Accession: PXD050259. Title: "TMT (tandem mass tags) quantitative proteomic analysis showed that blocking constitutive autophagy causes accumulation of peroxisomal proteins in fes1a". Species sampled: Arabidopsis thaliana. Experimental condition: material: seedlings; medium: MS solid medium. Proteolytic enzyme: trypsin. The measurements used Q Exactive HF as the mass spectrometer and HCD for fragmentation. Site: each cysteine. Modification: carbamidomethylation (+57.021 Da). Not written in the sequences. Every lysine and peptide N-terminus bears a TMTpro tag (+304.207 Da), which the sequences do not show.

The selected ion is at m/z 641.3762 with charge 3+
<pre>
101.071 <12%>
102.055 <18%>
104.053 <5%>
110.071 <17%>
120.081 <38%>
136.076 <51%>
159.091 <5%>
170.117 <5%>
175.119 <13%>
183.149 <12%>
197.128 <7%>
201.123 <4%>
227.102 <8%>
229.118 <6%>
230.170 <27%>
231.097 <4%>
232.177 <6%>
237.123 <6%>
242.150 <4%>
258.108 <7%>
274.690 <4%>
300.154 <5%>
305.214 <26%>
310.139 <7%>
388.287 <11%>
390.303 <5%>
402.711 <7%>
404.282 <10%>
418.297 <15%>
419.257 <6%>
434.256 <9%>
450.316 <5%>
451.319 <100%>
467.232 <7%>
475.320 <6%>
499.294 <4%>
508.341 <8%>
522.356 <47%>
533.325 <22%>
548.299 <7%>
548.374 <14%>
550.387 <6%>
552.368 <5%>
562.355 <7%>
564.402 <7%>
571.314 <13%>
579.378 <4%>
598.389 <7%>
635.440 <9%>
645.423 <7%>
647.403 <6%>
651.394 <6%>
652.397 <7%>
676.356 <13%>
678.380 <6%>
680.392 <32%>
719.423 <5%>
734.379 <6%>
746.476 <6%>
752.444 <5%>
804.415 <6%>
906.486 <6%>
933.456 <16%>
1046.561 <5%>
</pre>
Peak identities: y1 +K (451.319); y2 +A (522.356); y3 +L (635.440); y10 2+ (752.444); b1 +N (419.257); b2 +E (548.299); b3 +Q (676.356); b4 +Q (804.415); b5 +E (933.456); y4-NH3 (746.476); imm. Q (101.071); imm. E (102.055); intact tag (305.214)
Candidates, best first: {"NEQQELLQLAK": "99%"}
Molecular formula: C72[13C]14H146N18[15N]4O26
Matched intensity: 35%
Neutral mass: 1921.107 Da
Order not shown by the fragments: L6-Q8